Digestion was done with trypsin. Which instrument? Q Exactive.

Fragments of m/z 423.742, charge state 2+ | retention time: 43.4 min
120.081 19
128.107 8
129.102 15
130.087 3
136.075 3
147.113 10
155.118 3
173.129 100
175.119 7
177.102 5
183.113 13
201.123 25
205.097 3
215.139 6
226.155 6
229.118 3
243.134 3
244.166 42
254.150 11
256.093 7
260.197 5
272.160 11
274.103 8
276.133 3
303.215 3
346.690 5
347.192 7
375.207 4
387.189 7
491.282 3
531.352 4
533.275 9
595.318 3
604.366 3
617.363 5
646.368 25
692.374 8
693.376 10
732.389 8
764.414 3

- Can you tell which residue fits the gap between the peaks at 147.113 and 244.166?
  The distance between the peaks is 97.053, which fits the residue mass of proline (P), 97.053.

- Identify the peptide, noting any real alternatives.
  TVISAMPK, probability 0.99

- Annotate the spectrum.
  147.113 (y1 +K) | 244.166 (y2 +P) | 375.207 (y3 +M) | 533.275 (y5 +SA) | 201.123 (b2 +TV) | 129.102 (y1-H2O) | 130.087 (y1-NH3) | 226.155 (y2-H2O) | 183.113 (b2-H2O) | 173.129 (a2) | 254.150 (internal ISA-H2O) | 272.160 (internal ISA)

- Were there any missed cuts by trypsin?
  There are none.

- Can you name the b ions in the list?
  b2.